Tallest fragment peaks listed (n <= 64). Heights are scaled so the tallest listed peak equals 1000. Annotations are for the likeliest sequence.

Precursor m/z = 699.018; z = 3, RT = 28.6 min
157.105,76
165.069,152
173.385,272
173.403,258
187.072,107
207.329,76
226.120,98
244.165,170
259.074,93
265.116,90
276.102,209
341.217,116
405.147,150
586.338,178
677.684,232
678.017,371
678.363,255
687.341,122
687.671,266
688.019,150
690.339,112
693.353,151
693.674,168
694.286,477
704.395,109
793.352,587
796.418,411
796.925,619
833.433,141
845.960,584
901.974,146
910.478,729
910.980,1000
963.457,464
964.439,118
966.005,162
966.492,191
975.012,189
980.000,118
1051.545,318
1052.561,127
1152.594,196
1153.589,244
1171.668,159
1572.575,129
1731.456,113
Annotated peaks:
704.395: y6
833.433: y7
1171.668: y10
586.338: y10++
796.418: y13++
845.960: y14++
910.478: y15++
276.102: b2
405.147: b3
259.074: b2-NH3
677.684: precursor-CH4SO+++
678.017: precursor-CH4SO+++ iso1
796.925: y13++ iso1
910.980: y15++ iso1
ID: M(+15.99)QEVYQEPIKESLVTER
Conf.: probable, 90%
Mods: oxidation on M1; Chemical formula: C90H147N23O32S; Calculated monoisotopic mass: 2094.0303 Da; Share of listed intensity explained: 44%; Bond coverage: 6 of 16; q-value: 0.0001; Protein: Putative oxidoreductase (FEAC_05060, A0A0D8FWX2); Location: 107-123; Protein's organism: Ferrimicrobium acidiphilum; Order not fixed by the main ion series: M1-Q2, Y5-E7, P8-K10, S12-R17

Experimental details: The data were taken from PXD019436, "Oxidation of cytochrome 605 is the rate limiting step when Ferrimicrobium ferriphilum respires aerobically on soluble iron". Origin (species): Ferrimicrobium acidiphilum DSM 19497. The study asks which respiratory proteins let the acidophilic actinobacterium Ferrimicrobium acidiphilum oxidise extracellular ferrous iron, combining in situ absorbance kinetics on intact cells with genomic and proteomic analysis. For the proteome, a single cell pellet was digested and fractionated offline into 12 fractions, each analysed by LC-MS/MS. Sample conditions: run type: fraction series; strain: DSM 19497; material: cells; fraction: basic reverse phase fraction 05. Protease: trypsin. Instrument: Orbitrap Fusion, HCD.